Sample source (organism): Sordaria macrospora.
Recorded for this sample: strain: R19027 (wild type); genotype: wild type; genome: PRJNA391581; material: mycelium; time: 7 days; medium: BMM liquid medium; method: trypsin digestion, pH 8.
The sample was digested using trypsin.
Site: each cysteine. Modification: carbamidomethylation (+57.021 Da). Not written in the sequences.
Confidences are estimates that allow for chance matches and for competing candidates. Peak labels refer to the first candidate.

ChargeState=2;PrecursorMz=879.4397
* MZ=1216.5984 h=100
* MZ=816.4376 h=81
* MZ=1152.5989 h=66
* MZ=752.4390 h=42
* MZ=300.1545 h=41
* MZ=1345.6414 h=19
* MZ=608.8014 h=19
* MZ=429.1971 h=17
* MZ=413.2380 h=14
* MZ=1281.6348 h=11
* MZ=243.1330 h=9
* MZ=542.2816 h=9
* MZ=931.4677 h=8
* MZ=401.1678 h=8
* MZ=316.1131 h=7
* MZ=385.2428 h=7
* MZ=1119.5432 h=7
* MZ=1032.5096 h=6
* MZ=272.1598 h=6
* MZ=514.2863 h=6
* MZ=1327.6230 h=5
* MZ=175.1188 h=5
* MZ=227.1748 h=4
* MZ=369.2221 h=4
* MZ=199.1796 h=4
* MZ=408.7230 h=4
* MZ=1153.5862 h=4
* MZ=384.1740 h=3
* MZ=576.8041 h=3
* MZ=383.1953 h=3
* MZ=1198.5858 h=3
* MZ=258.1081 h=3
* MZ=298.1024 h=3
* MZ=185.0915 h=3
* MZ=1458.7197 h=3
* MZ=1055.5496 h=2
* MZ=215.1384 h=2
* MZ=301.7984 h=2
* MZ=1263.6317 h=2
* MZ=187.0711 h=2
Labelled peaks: 175.1188 -> y1 +R; 816.4376 -> y7; 931.4677 -> y8 +D; 1032.5096 -> y9 +T; 1119.5432 -> y10 +S; 1216.5984 -> y11 +P; 608.8014 -> y11^2; 1345.6414 -> y12 +E; 1458.7197 -> y13 +I; 187.0711 -> b2 +AD; 300.1545 -> b3 +I; 413.2380 -> b4 +I; 542.2816 -> b5 +E; 752.4390 -> y7-CH4SO; 1055.5496 -> y10-CH4SO; 1152.5989 -> y11-CH4SO; 1198.5858 -> y11-H2O; 576.8041 -> y11-CH4SO^2; 1281.6348 -> y12-CH4SO; 1327.6230 -> y12-H2O; 272.1598 -> a3; 385.2428 -> a4; 514.2863 -> a5; 185.0915 -> internal-PS; 199.1796 -> internal-II-CO; 215.1384 -> internal-IE-CO; 227.1748 -> internal-II; 243.1330 -> internal-IE; 401.1678 -> internal-PSTD
Leading candidate: ADIIEPSTDPGQM(ox)LVR (confidence 99%)
Modifications: oxidation on M13 | Theoretical neutral mass: 1756.8666 Da | Share of listed intensity explained: 90% | Bonds covered: 9 of 15 | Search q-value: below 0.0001 | Protein match: Nuclear protein localization protein 4 (SMACR_04337, A0A8S9A514) | Residues: 435-450 | Taxon: Sordaria macrospora | Neutral mass: 1756.865 Da